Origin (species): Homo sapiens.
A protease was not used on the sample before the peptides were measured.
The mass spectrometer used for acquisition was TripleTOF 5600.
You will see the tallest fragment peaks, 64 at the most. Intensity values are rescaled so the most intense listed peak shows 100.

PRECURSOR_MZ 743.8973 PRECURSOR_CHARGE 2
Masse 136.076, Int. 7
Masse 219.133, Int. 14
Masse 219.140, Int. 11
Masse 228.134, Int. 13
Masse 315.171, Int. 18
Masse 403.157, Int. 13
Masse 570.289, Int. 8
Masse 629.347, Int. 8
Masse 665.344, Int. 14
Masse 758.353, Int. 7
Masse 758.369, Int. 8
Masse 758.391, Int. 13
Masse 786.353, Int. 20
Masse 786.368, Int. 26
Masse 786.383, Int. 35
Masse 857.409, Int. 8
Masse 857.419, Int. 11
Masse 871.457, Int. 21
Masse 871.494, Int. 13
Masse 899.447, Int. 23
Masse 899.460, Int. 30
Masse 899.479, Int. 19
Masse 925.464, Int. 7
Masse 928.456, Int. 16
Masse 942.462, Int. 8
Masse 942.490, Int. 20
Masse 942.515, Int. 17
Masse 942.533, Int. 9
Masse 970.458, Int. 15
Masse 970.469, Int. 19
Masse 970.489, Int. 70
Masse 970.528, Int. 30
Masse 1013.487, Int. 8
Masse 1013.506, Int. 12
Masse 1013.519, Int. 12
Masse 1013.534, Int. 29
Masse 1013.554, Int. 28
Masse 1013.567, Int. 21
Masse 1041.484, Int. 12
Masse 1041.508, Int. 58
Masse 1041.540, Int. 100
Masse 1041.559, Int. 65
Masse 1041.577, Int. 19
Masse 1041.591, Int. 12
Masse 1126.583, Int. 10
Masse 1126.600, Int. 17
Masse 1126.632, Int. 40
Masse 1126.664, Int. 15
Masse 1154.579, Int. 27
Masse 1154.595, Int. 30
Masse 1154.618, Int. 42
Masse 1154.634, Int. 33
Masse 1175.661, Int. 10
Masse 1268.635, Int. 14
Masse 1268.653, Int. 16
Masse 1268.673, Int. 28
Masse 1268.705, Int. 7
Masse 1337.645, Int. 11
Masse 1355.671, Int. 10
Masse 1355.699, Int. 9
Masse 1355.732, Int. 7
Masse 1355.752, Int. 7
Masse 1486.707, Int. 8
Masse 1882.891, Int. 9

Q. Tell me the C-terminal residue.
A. Leucine or isoleucine, symbol L/I.

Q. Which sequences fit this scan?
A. SEDRLGGAIAAINSI
Chance of being right: 99%

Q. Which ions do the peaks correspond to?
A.
| m/z | ion |
|---|---|
| 219.133 | y(2) |
| 228.134 | int(LGG) |
| 315.171 | y(3)-H2O |
| 786.368 | b(8) |
| 871.457 | a(9) |
| 899.460 | b(9) |
| 970.489 | b(10) |
| 1013.534 | a(11) |
| 1041.540 | b(11) |
| 1154.618 | b(12) |
| 1268.653 | b(13) |
| 1355.699 | b(14) |